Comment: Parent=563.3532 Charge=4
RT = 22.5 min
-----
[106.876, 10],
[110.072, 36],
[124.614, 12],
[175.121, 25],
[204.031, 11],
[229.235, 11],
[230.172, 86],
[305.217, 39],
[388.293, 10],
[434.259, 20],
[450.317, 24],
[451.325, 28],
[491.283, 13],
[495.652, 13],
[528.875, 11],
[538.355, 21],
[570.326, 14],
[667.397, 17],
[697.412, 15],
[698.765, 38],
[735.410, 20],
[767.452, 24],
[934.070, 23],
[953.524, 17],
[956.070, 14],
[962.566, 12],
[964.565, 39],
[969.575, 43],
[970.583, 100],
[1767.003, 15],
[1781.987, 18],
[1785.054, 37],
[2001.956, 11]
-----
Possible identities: {"[TMTpro]-EGK[TMTpro]K[TMTpro]EVESK[TMTpro]": "good"}
Error: +4.4 ppm; Backbone bonds with an ion: 6 of 8; Protein: PC4 and SFRS1-interacting protein (Psip1, Q99JF8); Position in protein: 251-259; Measured neutral mass: 2249.384 Da; Order not fixed by the main ion series: K3-E5
Peak labels: 451.33 y1, 538.36 y2, 667.40 y3, 434.26 b1, 491.28 b2, 495.65 b5+++, 305.22 whole tag

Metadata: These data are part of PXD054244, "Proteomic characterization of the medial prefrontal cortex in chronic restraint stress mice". The sample under study is from Mus musculus. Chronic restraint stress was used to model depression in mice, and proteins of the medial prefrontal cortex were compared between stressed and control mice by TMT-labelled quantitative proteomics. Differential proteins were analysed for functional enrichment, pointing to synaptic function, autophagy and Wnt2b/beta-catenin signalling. The sample: material: medial prefrontal cortex. The enzyme used for digestion was trypsin. Data were collected on Orbitrap Fusion Lumos.